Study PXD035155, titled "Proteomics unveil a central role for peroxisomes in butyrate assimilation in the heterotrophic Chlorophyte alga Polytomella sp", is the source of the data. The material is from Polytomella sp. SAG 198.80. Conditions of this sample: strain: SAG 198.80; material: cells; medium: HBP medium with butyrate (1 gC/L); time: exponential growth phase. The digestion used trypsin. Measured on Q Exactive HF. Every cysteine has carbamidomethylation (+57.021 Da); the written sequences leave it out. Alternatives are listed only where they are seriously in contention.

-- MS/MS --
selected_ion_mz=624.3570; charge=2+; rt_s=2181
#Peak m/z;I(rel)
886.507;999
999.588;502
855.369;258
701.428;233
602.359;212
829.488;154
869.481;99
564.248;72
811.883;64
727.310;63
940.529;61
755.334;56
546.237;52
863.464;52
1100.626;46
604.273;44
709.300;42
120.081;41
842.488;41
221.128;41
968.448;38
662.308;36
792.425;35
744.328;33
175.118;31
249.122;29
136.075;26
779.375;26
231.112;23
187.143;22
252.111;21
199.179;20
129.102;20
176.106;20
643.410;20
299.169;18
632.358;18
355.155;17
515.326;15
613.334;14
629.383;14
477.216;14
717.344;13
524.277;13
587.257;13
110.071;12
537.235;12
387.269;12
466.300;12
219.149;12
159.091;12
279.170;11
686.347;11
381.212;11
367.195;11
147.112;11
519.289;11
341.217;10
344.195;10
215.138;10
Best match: FTIGQVSQIVR
Confidence: 99%
Could also be: nothing close
Chemical formula: C56H94N16O16; Theoretical neutral mass: 1246.7034 Da; Matched intensity: 64%; Backbone bonds with an ion: 8 of 10; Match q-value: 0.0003; Precursor neutral mass: 1246.699 Da; Order not shown by the fragments: F1-T2, I9-V10
Peak annotations:
120.08	imm. F
175.12	y1
187.14	TI-28 internal
215.14	TI internal
221.13	a2
231.11	b2-18
249.12	b2
299.17	IGQ internal
341.22	QIV internal
344.20	b3-18
387.27	y3
515.33	y4
602.36	y5
701.43	y6
829.49	y7
869.48	y8-17
886.51	y8
999.59	y9